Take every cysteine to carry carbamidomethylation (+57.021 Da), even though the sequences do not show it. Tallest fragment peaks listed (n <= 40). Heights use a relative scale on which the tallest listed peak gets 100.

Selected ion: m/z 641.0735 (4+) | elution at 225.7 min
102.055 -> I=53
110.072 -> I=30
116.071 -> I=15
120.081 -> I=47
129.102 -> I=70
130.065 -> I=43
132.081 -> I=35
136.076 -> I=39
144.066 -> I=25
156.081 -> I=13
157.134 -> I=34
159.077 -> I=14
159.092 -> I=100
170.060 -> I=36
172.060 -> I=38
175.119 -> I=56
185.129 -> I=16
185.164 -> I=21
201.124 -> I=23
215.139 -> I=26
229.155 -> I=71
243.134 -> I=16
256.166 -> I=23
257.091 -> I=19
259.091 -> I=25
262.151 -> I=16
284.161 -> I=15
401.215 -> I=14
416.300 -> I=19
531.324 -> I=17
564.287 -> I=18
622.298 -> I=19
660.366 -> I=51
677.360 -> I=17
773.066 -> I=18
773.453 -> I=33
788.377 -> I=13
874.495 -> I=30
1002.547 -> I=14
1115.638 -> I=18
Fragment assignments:
  416.300 y3+ +RLK
  531.324 y4+ +D
  660.366 y5+ +E
  773.453 y6+ +L
  874.495 y7+ +T
  1002.547 y8+ +Q
  1115.638 y9+ +L
  129.102 y1-H2O+
  102.055 E immonium
  110.072 H immonium
  120.081 F immonium
  159.092 W immonium
Putative peptide: WSALESEDMHFILQTLEDRLK 90%
PTMs: none
Chemical formula: C114H177N29O36S
Monoisotopic mass: 2560.2632 Da
Precursor error: +0.7 ppm
Bonds covered: 7 of 20
Protein: Ribonuclease P protein subunit p38 (RPP38, P78345)
Location: 33-53
Stretches of unproven order: W1-I12, R19-K21

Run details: The sample comes from Homo sapiens. Enzyme used for proteolysis: trypsin. Which fragmentation method? HCD.